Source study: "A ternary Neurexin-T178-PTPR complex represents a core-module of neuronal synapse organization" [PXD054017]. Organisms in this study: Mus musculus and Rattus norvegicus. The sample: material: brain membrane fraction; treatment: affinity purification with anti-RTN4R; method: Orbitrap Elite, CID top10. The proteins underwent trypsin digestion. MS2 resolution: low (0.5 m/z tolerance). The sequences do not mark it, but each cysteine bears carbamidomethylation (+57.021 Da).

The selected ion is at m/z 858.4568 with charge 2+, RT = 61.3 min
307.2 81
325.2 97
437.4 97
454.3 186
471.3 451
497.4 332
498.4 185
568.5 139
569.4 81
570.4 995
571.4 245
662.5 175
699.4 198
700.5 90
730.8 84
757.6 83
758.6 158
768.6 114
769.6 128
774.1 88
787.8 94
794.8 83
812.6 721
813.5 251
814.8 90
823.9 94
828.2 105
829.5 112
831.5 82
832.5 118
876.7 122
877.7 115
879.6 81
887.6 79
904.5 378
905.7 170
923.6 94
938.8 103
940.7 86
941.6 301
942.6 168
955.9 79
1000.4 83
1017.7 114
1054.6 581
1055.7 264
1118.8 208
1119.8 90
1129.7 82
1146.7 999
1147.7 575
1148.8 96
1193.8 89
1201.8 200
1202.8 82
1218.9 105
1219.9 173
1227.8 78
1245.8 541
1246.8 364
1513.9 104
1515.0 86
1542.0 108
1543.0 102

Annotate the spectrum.
325.2 (b3-H2O), 454.3 (y4-NH3), 471.3 (y4), 570.4 (y5), 571.4 (y5 isotope), 662.5 (b5), 699.4 (y6), 700.5 (y6 isotope), 757.6 (b6-H2O), 758.6 (b6-NH3), 787.8 (y13++), 812.6 (y7), 813.5 (y7 isotope), 887.6 (b7-NH3), 904.5 (b7), 905.7 (b7 isotope), 923.6 (y8-H2O), 941.6 (y8), 942.6 (y8 isotope), 1017.7 (b8), 1054.6 (y9), 1055.7 (y9 isotope), 1129.7 (b9-NH3), 1146.7 (b9), 1147.7 (b9 isotope), 1193.8 (y10-NH3), 1227.8 (b10-H2O), 1245.8 (b10), 1246.8 (b10 isotope), 1513.9 (a13), 1542.0 (b13), 1543.0 (b13 isotope)

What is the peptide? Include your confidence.
[Formyl]-NLSYRLELEVPQAR (confidence 90%)

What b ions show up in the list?
b5, b7, b8, b9, b10 and b13.